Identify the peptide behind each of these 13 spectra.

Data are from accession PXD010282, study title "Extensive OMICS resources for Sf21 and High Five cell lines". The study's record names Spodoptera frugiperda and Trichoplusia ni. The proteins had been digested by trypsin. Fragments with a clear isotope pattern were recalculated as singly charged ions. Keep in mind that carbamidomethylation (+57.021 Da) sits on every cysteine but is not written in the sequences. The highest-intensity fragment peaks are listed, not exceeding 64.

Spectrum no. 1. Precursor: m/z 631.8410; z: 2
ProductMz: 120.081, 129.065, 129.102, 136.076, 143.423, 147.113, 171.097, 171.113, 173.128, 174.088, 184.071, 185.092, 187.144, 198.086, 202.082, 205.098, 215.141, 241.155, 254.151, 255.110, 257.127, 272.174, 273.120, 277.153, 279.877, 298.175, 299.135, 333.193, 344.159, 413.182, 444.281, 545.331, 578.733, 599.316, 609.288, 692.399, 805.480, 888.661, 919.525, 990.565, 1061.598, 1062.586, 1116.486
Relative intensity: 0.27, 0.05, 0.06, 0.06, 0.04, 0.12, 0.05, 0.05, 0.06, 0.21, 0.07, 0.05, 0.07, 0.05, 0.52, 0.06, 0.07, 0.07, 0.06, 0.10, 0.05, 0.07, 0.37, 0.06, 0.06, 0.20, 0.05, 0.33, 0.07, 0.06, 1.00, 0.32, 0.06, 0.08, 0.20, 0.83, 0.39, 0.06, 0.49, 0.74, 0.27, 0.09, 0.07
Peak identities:
y1 +K: 147.113
y4 +PSL: 444.281
y5 +T: 545.331
y6 +F: 692.399
y7 +I: 805.480
y8 +N: 919.525
y9 +A: 990.565
y10 +A: 1061.598
b2 +NS: 202.082
b3 +A: 273.120
b4 +A: 344.159
y1-H2O: 129.102
b2-H2O: 184.071
b3-H2O: 255.110
a2: 174.088
internal PS: 185.092
internal PSL: 298.175
immonium F: 120.081
Candidates, best first:
* NSAANIFTPSLK (99%)
Chemical formula: C56H91N15O18
Intensity explained: 76%
Bonds covered: 8 of 11
Precursor neutral mass: 1261.667 Da

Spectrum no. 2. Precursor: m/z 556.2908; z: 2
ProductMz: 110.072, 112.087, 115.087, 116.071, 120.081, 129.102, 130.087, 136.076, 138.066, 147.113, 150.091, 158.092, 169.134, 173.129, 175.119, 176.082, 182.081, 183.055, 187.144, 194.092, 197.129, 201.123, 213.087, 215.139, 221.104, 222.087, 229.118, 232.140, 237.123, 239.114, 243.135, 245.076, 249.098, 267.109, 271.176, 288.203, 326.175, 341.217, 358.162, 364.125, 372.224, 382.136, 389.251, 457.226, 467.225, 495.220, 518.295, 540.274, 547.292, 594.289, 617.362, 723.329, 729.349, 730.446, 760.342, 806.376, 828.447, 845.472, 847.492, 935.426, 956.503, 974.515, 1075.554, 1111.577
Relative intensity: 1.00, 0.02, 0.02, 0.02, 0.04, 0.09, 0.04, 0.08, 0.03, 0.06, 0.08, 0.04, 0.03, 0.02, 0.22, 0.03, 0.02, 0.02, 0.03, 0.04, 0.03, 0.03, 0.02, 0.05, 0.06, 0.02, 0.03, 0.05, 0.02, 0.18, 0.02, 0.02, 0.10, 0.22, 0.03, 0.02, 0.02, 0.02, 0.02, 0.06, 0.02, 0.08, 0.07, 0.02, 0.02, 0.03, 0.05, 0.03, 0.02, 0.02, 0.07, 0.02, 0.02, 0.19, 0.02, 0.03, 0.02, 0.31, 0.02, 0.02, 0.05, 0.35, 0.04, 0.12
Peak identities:
y1 +R: 175.119
y2 +I: 288.203
y3 +T: 389.251
y4 +E: 518.295
y5 +V: 617.362
y6 +L: 730.446
y7 +D: 845.472
y8 +E: 974.515
b2 +HE: 267.109
b3 +D: 382.136
b4 +L: 495.220
b5 +V: 594.289
b6 +E: 723.329
y1-NH3: 158.092
y2-NH3: 271.176
y3-NH3: 372.224
y7-NH3: 828.447
y8-H2O: 956.503
b2-H2O: 249.098
b3-H2O: 364.125
a2: 239.114
a4: 467.225
prec: 1111.577
internal TI-CO: 187.144
internal TI-H2O: 197.129
internal DL-CO: 201.123
internal TI: 215.139
internal DL: 229.118
internal ED: 245.076
internal EDL: 358.162
internal EDLV: 457.226
immonium H: 110.072
immonium R-NH3: 112.087
Candidates, best first:
* HEDLVETIR (99%)
Chemical formula: C47H78N14O17
Intensity explained: 77%
Bonds covered: 8 of 8
Precursor neutral mass: 1110.567 Da

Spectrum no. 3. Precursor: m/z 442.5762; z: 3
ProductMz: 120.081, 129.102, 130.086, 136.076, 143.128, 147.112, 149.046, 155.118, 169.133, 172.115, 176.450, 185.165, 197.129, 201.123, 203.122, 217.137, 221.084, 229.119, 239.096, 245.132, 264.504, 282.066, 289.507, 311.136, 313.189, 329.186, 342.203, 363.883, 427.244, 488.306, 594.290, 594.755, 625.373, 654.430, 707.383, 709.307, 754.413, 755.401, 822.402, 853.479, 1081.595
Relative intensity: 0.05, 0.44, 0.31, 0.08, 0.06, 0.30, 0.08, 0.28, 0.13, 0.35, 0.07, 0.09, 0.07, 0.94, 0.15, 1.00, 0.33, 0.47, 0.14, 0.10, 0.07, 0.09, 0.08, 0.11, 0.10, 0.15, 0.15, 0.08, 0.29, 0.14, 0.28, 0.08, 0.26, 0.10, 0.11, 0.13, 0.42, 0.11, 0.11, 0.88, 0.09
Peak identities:
y1 +K: 147.112
y4 +DLL: 488.306
y5 +H: 625.373
y5 2+: 313.189
y6 +E: 754.413
y7 +V: 853.479
y7 2+: 427.244
y9 +DI: 1081.595
b2 +ML: 245.132
y1-H2O: 129.102
y1-NH3: 130.086
a2: 217.137
internal LD-CO: 201.123
internal LD: 229.119
internal LDI: 342.203
Candidates, best first:
* MLDIVEHDLLK (99%)
Chemical formula: C59H100N14O18S
Intensity explained: 64%
Bonds covered: 6 of 10
Precursor neutral mass: 1324.707 Da

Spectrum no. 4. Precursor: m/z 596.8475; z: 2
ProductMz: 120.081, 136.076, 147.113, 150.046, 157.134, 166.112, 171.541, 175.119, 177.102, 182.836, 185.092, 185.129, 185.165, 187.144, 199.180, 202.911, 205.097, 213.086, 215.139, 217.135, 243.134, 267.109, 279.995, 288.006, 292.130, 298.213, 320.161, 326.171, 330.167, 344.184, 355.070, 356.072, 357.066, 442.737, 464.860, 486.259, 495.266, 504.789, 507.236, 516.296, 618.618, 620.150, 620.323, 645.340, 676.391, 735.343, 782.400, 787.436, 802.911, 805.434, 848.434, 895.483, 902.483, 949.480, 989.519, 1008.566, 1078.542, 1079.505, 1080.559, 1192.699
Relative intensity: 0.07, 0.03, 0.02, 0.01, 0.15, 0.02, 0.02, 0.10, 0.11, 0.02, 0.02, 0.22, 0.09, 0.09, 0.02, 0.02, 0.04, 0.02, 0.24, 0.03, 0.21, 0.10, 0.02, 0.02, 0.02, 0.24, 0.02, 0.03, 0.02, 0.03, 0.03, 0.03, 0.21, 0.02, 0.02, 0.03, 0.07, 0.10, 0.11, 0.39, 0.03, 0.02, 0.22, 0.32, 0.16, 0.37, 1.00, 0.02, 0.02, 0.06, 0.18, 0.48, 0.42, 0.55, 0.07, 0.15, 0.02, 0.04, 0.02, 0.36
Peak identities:
y1 +R: 175.119
y4 +PML: 516.296
y5 +E: 645.340
y6 +H: 782.400
y7 +L: 895.483
y8 +L: 1008.566
y8 2+: 504.789
b2 +AL: 185.129
b3 +L: 298.213
a2: 157.134
internal HE: 267.109
Candidates, best first:
* ALLLHEPMLR (99%)
Chemical formula: C54H93N15O13S
Intensity explained: 43%
Bonds covered: 6 of 9
Precursor neutral mass: 1191.680 Da

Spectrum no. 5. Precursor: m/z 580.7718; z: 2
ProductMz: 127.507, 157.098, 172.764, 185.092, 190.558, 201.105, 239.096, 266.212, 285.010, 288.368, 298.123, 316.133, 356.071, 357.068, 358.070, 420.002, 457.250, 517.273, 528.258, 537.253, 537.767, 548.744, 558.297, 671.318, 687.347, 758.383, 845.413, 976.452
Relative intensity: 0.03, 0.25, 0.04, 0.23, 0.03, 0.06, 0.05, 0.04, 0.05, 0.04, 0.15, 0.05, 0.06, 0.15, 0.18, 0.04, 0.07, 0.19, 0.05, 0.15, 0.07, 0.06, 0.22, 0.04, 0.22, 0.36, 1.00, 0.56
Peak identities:
y4: 457.250
y5 +T: 558.297
y6 +E: 687.347
y7 +A: 758.383
y8 +S: 845.413
y9 +M: 976.452
y10 2+ +P: 537.253
b2 +SP: 185.092
b3 +M: 316.133
y10-H2O 2+: 528.258
b3-H2O: 298.123
a2: 157.098
Candidates, best first:
* SPMSAETGQPR (99%)
Chemical formula: C46H77N15O18S
Intensity explained: 74%
Bonds covered: 7 of 10
Precursor neutral mass: 1159.529 Da

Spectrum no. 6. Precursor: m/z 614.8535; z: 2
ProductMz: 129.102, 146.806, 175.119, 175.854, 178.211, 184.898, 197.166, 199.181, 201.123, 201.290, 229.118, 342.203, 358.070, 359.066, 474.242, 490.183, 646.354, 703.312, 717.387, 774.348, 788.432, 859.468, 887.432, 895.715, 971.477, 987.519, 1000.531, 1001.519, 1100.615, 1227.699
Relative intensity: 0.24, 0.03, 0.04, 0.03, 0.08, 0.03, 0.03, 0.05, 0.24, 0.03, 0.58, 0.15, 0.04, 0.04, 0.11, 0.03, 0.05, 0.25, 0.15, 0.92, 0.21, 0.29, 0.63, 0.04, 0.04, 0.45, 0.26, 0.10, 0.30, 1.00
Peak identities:
y1 +R: 175.119
y6: 646.354
y7 +A: 717.387
y8 +A: 788.432
y9 +A: 859.468
y10 +Q: 987.519
y11 +L: 1100.615
Candidates, best first:
* KLQAAAESLAAR (99%)
Chemical formula: C52H93N17O17
Intensity explained: 23%
Bonds covered: 7 of 11
Precursor neutral mass: 1227.692 Da

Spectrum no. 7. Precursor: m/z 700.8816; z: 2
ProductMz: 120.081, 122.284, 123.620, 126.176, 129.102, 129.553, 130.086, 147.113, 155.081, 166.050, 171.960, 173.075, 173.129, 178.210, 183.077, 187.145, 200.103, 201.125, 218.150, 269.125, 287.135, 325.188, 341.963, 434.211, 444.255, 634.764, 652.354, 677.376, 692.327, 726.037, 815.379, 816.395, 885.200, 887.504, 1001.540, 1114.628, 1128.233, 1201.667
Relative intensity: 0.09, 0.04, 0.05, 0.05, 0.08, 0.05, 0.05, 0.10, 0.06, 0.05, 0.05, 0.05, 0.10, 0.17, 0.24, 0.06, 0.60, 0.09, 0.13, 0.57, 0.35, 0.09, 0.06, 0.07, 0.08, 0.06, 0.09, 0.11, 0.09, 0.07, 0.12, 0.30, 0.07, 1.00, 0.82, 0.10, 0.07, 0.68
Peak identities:
y1 +K: 147.113
y2 +A: 218.150
y8: 887.504
y8 2+: 444.255
y9 +N: 1001.540
y10 +I: 1114.628
y11 +S: 1201.667
b2 +AQ: 200.103
b3 +S: 287.135
y1-H2O: 129.102
y1-NH3: 130.086
y2-NH3: 201.125
b2-NH3: 183.077
b3-H2O: 269.125
internal INP: 325.188
Candidates, best first:
* AQSINPINMTIAK (99%)
Chemical formula: C60H105N17O19S
Intensity explained: 72%
Bonds covered: 6 of 12
Precursor neutral mass: 1399.749 Da

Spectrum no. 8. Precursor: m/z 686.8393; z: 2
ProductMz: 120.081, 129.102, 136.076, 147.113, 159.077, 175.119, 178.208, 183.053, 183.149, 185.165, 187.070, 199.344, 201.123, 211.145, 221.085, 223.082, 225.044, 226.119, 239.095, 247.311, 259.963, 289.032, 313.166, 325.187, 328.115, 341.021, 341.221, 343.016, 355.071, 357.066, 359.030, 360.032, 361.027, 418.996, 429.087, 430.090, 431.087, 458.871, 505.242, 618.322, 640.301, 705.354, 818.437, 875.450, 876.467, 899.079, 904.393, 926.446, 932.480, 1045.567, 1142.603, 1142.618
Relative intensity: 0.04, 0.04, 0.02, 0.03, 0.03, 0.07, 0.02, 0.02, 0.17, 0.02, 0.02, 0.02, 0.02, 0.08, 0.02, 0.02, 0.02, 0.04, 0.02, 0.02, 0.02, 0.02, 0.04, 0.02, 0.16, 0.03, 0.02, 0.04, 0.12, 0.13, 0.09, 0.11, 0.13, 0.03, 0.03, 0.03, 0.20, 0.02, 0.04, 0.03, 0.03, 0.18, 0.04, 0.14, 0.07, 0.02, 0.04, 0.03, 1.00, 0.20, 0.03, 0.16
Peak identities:
y1 +R: 175.119
y4 +ESN: 505.242
y5 +I: 618.322
y6 +S: 705.354
y7 +L: 818.437
y8 +G: 875.450
y9 +G: 932.480
y10 +I: 1045.567
y11 +P: 1142.618
b3 +DDP: 328.115
internal PI-CO: 183.149
internal LS: 201.123
internal PI: 211.145
internal PIGG: 325.187
internal IGGL: 341.221
Candidates, best first:
* DDPIGGLSIESNR (99%)
Chemical formula: C56H93N17O23
Intensity explained: 58%
Bonds covered: 9 of 12
Precursor neutral mass: 1371.664 Da

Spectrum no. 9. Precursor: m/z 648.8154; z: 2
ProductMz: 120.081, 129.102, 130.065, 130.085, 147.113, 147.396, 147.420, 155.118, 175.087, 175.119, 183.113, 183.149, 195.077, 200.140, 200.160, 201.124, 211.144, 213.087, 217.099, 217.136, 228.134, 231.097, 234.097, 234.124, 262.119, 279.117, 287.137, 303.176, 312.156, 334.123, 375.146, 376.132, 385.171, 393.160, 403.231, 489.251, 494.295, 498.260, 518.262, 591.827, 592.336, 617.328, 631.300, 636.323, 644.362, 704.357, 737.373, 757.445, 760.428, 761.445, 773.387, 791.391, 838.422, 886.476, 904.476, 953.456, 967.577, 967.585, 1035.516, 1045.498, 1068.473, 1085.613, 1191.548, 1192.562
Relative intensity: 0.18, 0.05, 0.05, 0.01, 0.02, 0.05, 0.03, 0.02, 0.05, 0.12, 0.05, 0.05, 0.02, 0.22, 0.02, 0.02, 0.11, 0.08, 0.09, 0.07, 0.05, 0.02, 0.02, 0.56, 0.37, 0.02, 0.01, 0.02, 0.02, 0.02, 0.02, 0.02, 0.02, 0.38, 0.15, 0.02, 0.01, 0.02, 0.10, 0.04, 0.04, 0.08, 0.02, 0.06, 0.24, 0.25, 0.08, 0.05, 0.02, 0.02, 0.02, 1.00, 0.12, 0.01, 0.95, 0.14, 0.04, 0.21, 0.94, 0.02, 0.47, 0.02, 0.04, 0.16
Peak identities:
y1 +R: 175.119
y3 +VE: 403.231
y4 +D: 518.262
y5 +V: 617.328
y6 +S: 704.357
y7 +S: 791.391
y8 +L: 904.476
y9 +M: 1035.516
b2 +NF: 262.119
b3 +M: 393.160
y2-NH3: 287.137
y7-H2O: 773.387
b3-H2O: 375.146
b3-NH3: 376.132
a2: 234.124
internal LS-H2O: 183.113
internal LS: 201.124
internal FM: 279.117
immonium F: 120.081
Candidates, best first:
* NFMLSSVDVER (99%)
Chemical formula: C55H89N15O19S
Intensity explained: 64%
Bonds covered: 8 of 10
Precursor neutral mass: 1295.616 Da

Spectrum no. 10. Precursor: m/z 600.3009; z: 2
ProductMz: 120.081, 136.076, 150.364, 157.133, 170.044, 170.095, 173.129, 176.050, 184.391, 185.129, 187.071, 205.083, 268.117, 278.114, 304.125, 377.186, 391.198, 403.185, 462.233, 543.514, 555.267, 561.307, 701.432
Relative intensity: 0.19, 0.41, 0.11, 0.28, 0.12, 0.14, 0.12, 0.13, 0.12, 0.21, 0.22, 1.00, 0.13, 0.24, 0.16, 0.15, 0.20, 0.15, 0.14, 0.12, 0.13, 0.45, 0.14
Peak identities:
y2 +DA: 205.083
b2 +AI: 185.129
b4 +YN: 462.233
b5 +V: 561.307
y2-H2O: 187.071
a2: 157.133
internal YN: 278.114
internal IYN: 391.198
internal SSLD: 403.185
immonium F: 120.081
immonium Y: 136.076
Candidates, best first:
* AIYNVFSSLDA (90%)
Chemical formula: C55H82N12O18
Intensity explained: 69%
Bonds covered: 4 of 10
Precursor neutral mass: 1198.587 Da

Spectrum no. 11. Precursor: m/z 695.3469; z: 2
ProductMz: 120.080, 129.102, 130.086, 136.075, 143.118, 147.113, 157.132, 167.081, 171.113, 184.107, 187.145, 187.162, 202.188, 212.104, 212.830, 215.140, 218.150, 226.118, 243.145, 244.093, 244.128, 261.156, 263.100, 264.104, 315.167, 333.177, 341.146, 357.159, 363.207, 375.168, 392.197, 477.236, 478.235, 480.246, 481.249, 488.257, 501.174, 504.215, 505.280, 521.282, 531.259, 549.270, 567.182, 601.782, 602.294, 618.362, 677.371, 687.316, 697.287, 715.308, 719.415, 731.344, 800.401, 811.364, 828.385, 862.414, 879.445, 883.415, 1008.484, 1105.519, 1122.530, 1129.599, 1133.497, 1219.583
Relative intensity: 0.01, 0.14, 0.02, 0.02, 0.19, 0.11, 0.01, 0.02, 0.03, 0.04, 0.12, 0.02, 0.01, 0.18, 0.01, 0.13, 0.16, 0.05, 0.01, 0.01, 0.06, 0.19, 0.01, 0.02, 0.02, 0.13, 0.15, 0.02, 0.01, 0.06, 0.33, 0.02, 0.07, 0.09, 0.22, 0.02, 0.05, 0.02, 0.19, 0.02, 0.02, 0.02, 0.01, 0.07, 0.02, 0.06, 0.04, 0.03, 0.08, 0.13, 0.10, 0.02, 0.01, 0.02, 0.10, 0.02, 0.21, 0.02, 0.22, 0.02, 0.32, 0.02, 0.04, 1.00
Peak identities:
y1 +K: 147.113
y2 +N: 261.156
y3 +M: 392.197
y4 +I: 505.280
y5 +L: 618.362
y6 +T: 719.415
y7 +C: 879.445
y8 +E: 1008.484
y9 +N: 1122.530
y10 +P: 1219.583
b2 +GL: 171.113
y1-H2O: 129.102
y1-NH3: 130.086
y2-H2O: 243.145
y2-NH3: 244.128
y3-NH3: 375.168
y4-NH3: 488.257
y7-NH3: 862.414
y10-NH3 2+: 601.782
a2: 143.118
internal PN-CO: 184.107
internal TL-CO: 187.145
internal PN: 212.104
internal TL: 215.140
internal NE: 244.093
internal PNE: 341.146
internal PNEC: 501.174
internal ECTL: 504.215
internal PNECTL: 715.308
Candidates, best first:
* GLPNECTLIMNK (99%)
Chemical formula: C58H100N16O19S2
Intensity explained: 75%
Bonds covered: 10 of 11
Precursor neutral mass: 1388.679 Da

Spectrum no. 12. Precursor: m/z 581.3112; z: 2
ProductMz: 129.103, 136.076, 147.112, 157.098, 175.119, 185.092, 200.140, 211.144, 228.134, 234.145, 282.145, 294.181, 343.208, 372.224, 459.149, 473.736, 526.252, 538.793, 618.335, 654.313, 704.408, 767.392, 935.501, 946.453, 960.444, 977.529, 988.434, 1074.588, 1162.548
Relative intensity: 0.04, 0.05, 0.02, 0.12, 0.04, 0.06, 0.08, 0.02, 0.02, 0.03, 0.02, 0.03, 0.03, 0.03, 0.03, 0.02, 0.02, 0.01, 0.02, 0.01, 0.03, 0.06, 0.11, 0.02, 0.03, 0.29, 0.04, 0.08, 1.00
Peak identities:
y1 +K: 147.112
y2 +S: 234.145
y4 +YE: 526.252
y5 +Q: 654.313
y6 +L: 767.392
y8 +PI: 977.529
y9 +P: 1074.588
b2 +SP: 185.092
b3 +P: 282.145
y1-H2O: 129.103
a2: 157.098
immonium Y: 136.076
Candidates, best first:
* SPPILQYESK (99%)
Chemical formula: C53H84N12O17
Intensity explained: 34%
Bonds covered: 8 of 9
Precursor neutral mass: 1160.608 Da

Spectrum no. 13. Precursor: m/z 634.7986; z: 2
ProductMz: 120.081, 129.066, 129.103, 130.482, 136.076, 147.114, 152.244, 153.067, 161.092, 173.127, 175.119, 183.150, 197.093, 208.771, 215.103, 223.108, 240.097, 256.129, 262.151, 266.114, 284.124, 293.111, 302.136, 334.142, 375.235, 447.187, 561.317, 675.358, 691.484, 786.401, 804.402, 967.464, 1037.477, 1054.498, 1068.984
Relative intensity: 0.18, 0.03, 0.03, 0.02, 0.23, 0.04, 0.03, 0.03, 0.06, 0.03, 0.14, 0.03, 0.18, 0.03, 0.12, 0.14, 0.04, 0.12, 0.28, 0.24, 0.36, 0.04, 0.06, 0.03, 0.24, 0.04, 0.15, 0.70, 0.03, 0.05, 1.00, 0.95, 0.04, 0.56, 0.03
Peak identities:
y1 +R: 175.119
y2 +S: 262.151
y3 +L: 375.235
y4 +W: 561.317
y5 +N: 675.358
y6 +E: 804.402
y7 +Y: 967.464
y8 +S: 1054.498
b2 +(ac)-AT: 215.103
b3 +S: 302.136
y8-NH3: 1037.477
b2-H2O: 197.093
b3-H2O: 284.124
b4-H2O: 447.187
internal YE: 293.111
immonium Y: 136.076
Candidates, best first:
* (ac)-ATSYENWLSR (99%)
Chemical formula: C56H81N15O19
Intensity explained: 81%
Bonds covered: 8 of 9
Precursor neutral mass: 1267.583 Da